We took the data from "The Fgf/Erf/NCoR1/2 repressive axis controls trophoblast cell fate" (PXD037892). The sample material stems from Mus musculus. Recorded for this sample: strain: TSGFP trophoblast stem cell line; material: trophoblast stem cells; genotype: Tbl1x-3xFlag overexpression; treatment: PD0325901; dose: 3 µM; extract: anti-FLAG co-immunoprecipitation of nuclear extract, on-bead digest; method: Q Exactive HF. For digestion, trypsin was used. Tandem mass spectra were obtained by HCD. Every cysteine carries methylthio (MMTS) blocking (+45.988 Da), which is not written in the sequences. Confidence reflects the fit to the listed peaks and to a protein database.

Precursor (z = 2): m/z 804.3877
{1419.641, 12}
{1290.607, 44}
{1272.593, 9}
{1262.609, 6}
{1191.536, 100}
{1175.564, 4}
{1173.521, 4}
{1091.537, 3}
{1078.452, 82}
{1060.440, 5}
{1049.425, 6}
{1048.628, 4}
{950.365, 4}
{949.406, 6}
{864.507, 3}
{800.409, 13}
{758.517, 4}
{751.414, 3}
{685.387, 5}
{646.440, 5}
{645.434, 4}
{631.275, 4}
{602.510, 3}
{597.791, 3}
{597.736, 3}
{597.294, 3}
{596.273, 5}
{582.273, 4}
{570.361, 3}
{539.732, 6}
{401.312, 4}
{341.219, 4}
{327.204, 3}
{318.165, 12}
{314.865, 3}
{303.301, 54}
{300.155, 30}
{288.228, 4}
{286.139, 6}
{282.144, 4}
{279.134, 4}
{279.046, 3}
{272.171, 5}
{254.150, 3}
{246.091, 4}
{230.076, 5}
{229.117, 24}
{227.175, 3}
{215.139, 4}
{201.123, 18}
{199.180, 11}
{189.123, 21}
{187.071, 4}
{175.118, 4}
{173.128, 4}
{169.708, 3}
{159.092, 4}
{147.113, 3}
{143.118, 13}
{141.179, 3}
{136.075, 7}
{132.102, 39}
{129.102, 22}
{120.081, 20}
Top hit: KLGGTIDDCELVEGL - high
Modifications: only the fixed ones | Molecular formula: C67H114N16O25S2 | Theoretical neutral mass: 1606.7582 Da | Share of listed intensity explained: 64% | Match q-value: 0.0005 | Source protein: T-complex protein 1 subunit delta (Cct4, P80315) | Residues: 213-227
Fragment assignments: y(1) = 132.10, y(2) = 189.12, y(3) = 318.17, b(6) = 570.36, b(7) = 685.39, b(8) = 800.41, b(9) = 949.41, b(10) = 1078.45, b(10)^2+ = 539.73, b(11) = 1191.54, b(11)^2+ = 596.27, b(12) = 1290.61, b(13) = 1419.64, y(3)-H2O = 300.16, b(10)-H2O = 1060.44, b(11)-H2O = 1173.52, b(12)-H2O = 1272.59, a(12) = 1262.61, int EG = 187.07, int ID-CO = 201.12, int TI = 215.14, int ID = 229.12, int CE = 279.05, int VEG = 286.14